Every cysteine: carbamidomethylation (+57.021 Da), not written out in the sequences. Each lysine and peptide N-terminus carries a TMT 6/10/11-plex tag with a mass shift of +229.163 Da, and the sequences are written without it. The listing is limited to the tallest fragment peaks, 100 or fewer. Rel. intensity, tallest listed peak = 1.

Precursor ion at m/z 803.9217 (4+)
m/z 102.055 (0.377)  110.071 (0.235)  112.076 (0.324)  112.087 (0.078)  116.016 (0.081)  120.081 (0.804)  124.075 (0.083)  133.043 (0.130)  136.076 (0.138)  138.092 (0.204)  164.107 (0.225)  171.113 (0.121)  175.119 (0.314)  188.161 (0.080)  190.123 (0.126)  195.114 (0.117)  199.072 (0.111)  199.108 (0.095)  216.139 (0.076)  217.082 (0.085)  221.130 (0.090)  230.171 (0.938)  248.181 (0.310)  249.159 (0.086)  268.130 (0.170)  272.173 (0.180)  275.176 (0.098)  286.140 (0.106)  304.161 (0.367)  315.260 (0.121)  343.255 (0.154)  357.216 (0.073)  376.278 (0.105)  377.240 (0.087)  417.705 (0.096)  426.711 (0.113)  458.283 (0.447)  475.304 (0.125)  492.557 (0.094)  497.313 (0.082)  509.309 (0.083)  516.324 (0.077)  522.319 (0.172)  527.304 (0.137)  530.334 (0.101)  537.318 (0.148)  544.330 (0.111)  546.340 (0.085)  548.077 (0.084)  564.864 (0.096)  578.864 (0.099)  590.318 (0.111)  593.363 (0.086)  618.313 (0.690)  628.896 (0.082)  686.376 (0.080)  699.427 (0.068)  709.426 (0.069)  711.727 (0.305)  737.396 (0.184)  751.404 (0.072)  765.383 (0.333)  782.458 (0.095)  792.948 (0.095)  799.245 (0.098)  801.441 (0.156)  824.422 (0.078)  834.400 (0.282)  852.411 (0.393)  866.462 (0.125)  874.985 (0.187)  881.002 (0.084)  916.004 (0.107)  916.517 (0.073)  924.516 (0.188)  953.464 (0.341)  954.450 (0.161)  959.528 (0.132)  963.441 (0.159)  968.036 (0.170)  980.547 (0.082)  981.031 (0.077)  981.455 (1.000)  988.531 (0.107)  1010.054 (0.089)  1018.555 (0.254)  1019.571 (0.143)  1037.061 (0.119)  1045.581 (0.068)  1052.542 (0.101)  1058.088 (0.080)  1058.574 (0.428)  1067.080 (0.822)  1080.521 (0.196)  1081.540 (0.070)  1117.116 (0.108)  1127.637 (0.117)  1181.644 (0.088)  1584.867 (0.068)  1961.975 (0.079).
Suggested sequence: IDCFSEVPTSVFGEKLREQVEER
ID confidence: high, 99%
Modified residues: only the fixed ones
Molecular formula: C135[13C]8H228N34[15N]2O45S
Calculated monoisotopic mass: 3211.6589 Da
Explained intensity: 63%
Bonds covered: 15 of 22
Protein: Nucleolar protein 56 (Nop56, Q9D6Z1)
Organism: Mus musculus
Order taken from the database: G13-K15, L16-E21
Ion assignments: 102.055 (immonium E) | 112.087 (immonium R-NH3) | 120.081 (immonium F) | 133.043 (immonium C(cam)) | 171.113 (internal PT-CO) | 175.119 (y_1) | 199.072 (internal SE-H2O) | 199.108 (internal PT) | 217.082 (internal SE) | 230.171 (intact tag) | 268.130 (internal PTS-H2O) | 286.140 (internal PTS) | 304.161 (y_2) | 315.260 (a_1) | 343.255 (b_1) | 458.283 (b_2) | 544.330 (internal GEK) | 590.318 (a_3) | 618.313 (b_3) | 711.727 (y_16+++) | 765.383 (b_4) | 801.441 (y_11++) | 824.422 (a_5) | 834.400 (b_5-H2O) | 852.411 (b_5) | 866.462 (y_12-NH3++) | 874.985 (y_12++) | 916.004 (y_13-NH3++) | 924.516 (y_13++) | 953.464 (a_6) | 959.528 (y_14-NH3++) | 963.441 (b_6-H2O) | 968.036 (y_14++) | 981.455 (b_6) | 1010.054 (y_15-NH3++) | 1018.555 (y_15++) | 1058.088 (y_16-H2O++) | 1058.574 (y_8) | 1067.080 (y_16++) | 1080.521 (b_7) | 1584.867 (y_11-NH3)

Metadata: The analysed material came from Mus musculus. Recorded for this sample: strain: C3H/10T1/2; material: cell lysate; extract: 4xS1m aptamer RNA pulldown, RNase A eluate. Proteolytic enzyme: trypsin. MS instrument: LTQ Orbitrap Elite | fragmentation: HCD.